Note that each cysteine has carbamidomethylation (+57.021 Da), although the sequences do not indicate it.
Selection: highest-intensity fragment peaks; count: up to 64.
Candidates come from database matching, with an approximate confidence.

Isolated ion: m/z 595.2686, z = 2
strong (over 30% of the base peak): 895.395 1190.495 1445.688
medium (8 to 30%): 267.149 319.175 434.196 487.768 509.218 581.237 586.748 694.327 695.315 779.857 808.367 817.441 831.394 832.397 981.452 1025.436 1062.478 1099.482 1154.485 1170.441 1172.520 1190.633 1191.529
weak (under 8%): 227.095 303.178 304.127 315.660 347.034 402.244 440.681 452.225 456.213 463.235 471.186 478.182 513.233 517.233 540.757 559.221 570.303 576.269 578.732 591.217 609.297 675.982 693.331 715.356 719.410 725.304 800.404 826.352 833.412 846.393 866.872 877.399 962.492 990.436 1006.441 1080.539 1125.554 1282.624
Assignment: FFSNLM[Oxidation]DSGR
Match probability: 99%
Modified residues: oxidation on M6
Matched intensity: 36%
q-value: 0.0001
Source protein: Phosphoglucomutase-like protein 5 (PGM5, Q15124)
Protein positions: 366-375
Organism: Homo sapiens
Precursor neutral mass: 1188.523 Da
Ions assigned: 895.40 (y8+), 434.20 (y4+), 694.33 (y6+), 581.24 (y5+), 831.39 (y8-CH4SO+), 319.18 (y3+), 808.37 (y7+), 1025.44 (y9-NH3+), 586.75 (precursor-NH3++), 267.15 (a2+), 609.30 (b5+), 877.40 (y8-H2O+)

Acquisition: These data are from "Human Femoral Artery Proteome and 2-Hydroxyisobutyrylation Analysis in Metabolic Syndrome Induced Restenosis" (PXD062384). Origin (species): Homo sapiens. Proteins were subjected to digestion with trypsin. The instrument used was timsTOF Pro. Peaks come from MaxQuant's processed lists, in which most multiply charged fragments are given as 1+.